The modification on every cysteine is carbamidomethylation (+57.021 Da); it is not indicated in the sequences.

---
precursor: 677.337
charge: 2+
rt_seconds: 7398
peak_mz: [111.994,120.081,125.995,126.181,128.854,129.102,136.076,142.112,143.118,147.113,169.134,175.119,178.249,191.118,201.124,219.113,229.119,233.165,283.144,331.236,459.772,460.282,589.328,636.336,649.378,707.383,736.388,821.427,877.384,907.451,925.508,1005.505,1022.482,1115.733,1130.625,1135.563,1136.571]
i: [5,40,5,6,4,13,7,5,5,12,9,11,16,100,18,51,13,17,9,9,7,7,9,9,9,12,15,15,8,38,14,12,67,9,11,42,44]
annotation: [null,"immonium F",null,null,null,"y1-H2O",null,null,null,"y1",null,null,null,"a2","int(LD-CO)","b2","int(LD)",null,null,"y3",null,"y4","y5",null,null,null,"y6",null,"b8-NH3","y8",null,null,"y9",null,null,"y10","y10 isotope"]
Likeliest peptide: AFLDGNFEEALK [0.99]
Explained intensity: 71%
Cleavages seen: 8 of 11
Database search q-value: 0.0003
Observed mass: 1352.659 Da
Residues whose order the peaks leave open: A1-F2, G5-N6, A10-L11

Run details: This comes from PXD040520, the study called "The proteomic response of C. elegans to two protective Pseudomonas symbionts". The sample under study is from Caenorhabditis elegans. Experimental condition: material: whole body; genotype: wild type; treatment: Escherichia coli OP50 (control); time: 12 h post L4 (young adult); medium: peptone-free medium plates. Protein digestion was performed with trypsin. The peptide ions were fragmented by HCD; the mass spectrometer was Orbitrap Fusion Lumos.